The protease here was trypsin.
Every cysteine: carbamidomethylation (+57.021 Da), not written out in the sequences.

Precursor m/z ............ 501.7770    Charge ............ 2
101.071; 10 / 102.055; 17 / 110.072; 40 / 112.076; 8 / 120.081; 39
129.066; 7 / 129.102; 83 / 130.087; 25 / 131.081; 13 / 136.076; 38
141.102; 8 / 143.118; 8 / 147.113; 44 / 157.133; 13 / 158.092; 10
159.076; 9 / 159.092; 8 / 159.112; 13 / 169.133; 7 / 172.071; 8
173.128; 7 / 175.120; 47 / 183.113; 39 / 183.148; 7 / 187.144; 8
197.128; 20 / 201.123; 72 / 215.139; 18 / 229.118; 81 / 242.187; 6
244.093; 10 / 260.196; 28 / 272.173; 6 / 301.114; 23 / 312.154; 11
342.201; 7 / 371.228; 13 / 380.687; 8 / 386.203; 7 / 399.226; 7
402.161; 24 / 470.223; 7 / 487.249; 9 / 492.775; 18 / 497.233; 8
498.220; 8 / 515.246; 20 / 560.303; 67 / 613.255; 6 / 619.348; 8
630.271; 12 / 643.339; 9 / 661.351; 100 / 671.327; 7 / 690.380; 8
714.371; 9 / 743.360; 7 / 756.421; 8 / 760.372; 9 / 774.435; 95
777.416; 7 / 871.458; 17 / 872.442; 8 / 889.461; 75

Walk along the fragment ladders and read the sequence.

Precursor m/z = 501.7770, charge = 2+, neutral mass = 1001.539 Da.

y-ion series, C-terminus onward, starting at 19.018 (water plus a proton):
y1 147.113: +128.095 = K
y2 260.196: +113.083 = L/I
y ion 560.303: +300.107 = perhaps H + Y, or N + W (order unknown)
y ion 661.351: +101.048 = T
y ion 774.435: +113.084 = L/I
y ion 889.461: +115.026 = D
The whole peptide (MH+) lies 113.09 above the last y ion, matching L/I

b ladder, starting at 1.007 for a proton, read from the N-terminus:
b2 229.118: +228.111 = perhaps D + L/I, or E + V, or M + P (order unknown)
b3 342.201: +113.083 = L/I
b ion 743.360: +401.159 = an open gap
From the last b ion to the whole peptide (MH+ - H2O): 241.18 = perhaps K + L/I (order unknown)

These singly charged ions give only part of the sequence: LDLT[300.107]LK. Read L as L or I.

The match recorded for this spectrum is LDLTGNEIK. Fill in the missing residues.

300.107: GNE, 300.107 by calculation
The peptide's calculated mass is 1001.539 Da.

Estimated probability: 99%
Marked peaks: 661.35 is y6, 774.44 is y7, 129.10 is y1-H2O, 229.12 is b2, 889.46 is y8, 201.12 is a2, 560.30 is y5, 147.11 is y1, 260.20 is y2, 130.09 is y1-NH3, 402.16 is internal-TGNE, 301.11 is internal-GNE, 197.13 is internal-LT-H2O, 215.14 is internal-LT, 492.78 is prec-H2O^2+, 871.46 is y8-H2O, 102.06 is imm. E, 371.23 is y3-H2O, 131.08 is internal-TG-CO, 244.09 is internal-NE, 159.08 is internal-TG, 643.34 is y6-H2O, 756.42 is y7-H2O, 187.14 is internal-LT-CO, 872.44 is y8-NH3, 172.07 is internal-GN, 386.20 is internal-LTGN, 342.20 is b3, 743.36 is b7, 242.19 is y2-H2O